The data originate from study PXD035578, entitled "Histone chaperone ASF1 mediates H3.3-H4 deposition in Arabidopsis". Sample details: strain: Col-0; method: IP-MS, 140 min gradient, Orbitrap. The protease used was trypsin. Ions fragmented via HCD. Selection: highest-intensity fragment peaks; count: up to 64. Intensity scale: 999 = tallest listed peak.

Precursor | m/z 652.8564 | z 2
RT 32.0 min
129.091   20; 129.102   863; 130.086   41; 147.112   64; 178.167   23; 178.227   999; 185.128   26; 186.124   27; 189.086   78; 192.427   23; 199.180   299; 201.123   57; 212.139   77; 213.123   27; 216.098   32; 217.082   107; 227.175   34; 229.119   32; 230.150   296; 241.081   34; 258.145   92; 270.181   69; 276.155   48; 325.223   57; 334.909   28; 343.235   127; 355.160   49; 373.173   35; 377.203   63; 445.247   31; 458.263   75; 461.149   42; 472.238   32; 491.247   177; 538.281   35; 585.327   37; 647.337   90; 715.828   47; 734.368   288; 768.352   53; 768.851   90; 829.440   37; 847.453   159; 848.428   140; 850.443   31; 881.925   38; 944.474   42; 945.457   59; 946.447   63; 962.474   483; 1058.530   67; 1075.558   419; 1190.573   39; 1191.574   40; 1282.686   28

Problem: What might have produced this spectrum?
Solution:
- TKIDISGVNTEK (firm)

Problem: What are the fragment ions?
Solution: {"y1": 147.11, "y2": 276.16, "y3": 377.20, "y4": 491.25, "y6": 647.34, "y7": 734.37, "y8": 847.45, "y9": 962.47, "y10": 1075.56, "y10++": 538.28, "b2": 230.15, "b3": 343.24, "b4": 458.26, "y1-H2O": 129.10, "y1-NH3": 130.09, "y2-H2O": 258.15, "y8-H2O": 829.44, "y9-H2O": 944.47, "y9-NH3": 945.46, "y10-NH3": 1058.53, "b2-H2O": 212.14, "b2-NH3": 213.12, "b3-H2O": 325.22, "int(IS)": 201.12, "int(NT)": 216.10, "int(ID)": 229.12, "int(DISG)": 373.17}

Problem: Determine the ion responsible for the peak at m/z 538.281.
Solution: The peak at m/z 538.281 comes from y10++, that is, the last 10 residues (IDISGVNTEK), charge 2+.

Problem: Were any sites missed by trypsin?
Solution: 1 left uncut: after K2.